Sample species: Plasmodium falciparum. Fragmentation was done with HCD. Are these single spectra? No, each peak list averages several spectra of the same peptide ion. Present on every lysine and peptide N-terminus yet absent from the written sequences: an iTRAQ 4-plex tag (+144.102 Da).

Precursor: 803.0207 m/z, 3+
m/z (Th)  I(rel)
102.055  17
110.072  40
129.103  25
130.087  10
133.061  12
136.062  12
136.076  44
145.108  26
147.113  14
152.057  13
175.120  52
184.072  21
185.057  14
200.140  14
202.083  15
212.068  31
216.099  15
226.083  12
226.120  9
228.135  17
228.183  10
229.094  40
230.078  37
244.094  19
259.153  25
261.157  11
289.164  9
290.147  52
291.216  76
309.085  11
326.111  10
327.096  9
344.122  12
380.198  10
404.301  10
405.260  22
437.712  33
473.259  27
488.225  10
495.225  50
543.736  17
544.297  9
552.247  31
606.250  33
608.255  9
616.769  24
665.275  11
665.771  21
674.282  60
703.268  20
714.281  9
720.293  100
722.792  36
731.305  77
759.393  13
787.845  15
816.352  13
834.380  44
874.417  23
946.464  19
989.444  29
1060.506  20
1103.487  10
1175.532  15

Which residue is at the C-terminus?
R, that is, arginine.

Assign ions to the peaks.
175.120 (y1) | 290.147 (y2) | 606.250 (y5) | 720.293 (y6) | 946.464 (y8) | 1060.506 (y9) | 1175.532 (y10) | 473.259 (b3) | 544.297 (b4) | 759.393 (b6) | 380.198 (b6^2) | 874.417 (b7) | 437.712 (b7^2) | 989.444 (b8) | 495.225 (b8^2) | 1103.487 (b9) | 552.247 (b9^2) | 616.769 (b10^2) | 674.282 (b11^2) | 731.305 (b12^2) | 787.845 (b13^2) | 703.268 (y6-17) | 816.352 (y7-17) | 543.736 (b9-17^2) | 608.255 (b10-17^2) | 665.275 (b11-18^2) | 665.771 (b11-17^2) | 722.792 (b12-17^2) | 184.072 (internal-NS-18) | 200.140 (internal-NI-28) | 202.083 (internal-NS) | 216.099 (internal-TN) | 226.083 (internal-NE-18) | 228.135 (internal-NI) | 230.078 (internal-ND) | 244.094 (internal-NE) | 102.055 (imm. E) | 145.108 (whole tag)

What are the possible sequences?
RGDATNDDNEDNIINSNDDR - very high